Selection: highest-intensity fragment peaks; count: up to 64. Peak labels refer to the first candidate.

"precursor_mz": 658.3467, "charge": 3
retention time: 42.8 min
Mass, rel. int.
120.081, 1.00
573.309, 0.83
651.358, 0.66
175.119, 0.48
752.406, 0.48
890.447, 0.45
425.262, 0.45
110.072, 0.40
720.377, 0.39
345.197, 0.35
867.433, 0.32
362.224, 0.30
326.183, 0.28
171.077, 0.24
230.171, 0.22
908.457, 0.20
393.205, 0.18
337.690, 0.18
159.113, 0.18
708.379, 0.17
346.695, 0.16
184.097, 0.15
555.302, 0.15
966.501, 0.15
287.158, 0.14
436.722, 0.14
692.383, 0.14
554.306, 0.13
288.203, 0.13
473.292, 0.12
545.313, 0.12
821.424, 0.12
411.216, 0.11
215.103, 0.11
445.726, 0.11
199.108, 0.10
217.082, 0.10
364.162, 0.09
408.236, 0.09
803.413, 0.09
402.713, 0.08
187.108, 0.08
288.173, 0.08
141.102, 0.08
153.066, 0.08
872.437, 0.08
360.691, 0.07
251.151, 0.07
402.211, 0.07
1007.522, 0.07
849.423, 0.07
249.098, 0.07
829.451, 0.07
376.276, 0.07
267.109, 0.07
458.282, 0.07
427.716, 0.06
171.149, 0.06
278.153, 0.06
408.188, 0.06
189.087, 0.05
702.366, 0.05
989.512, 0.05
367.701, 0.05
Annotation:
110.072 imm. H
120.081 imm. F
159.113 int(SV-CO)
171.077 int(TS-H2O)
175.119 y1
187.108 int(SV)
189.087 int(TS)
199.108 int(TP)
215.103 int(VD)
217.082 int(DT)
230.171 tag ion
249.098 int(EH-H2O)
251.151 int(HL)
267.109 int(EH)
278.153 b2-H2O(2+)
287.158 b2(2+)
288.203 y2
326.183 y5(2+)
345.197 b1
360.691 b3(2+)
364.162 int(PEH)
367.701 y6-H2O(2+)
402.211 b4-H2O(2+)
408.236 y3-NH3
411.216 b4(2+)
425.262 y3
445.726 b5-H2O(2+)
545.313 a2
554.306 y4
555.302 b2-H2O
573.309 b2
651.358 y5
692.383 a3
702.366 b3-H2O
720.377 b3
752.406 y6
803.413 b4-H2O
821.424 b4
849.423 y7-H2O
867.433 y7
890.447 b5-H2O
908.457 b5
966.501 y8
989.512 b6-H2O
1007.522 b6
Putative peptide: (+229.16)-DK(+100.02)FTSVVDTPEHLR (90%)
PTMs: a TMT 6/10/11-plex tag on the N-terminus and succinylation on K2 | Monoisotopic mass: 1972.0105 Da | Mass error: +4.0 ppm | Bond coverage: 13 of 13 | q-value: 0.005 | From protein: Nebulin (Neb, A0A571BF58) | Protein positions: 6209-6222 | Precursor neutral mass: 1972.018 Da

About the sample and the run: The sample derives from Mus musculus. The sample: strain: C57BL/6 background; material: tibialis anterior muscle; health: mixed: healthy and Duchenne muscular dystrophy models; time: 80 weeks of age; multiplexed genotypes: wild type, mdx, mdx52 (3 mice each); fraction: IEF fraction 31. Proteolytic enzyme: trypsin. The mass spectrometer used was Q Exactive, with HCD as the fragmentation method.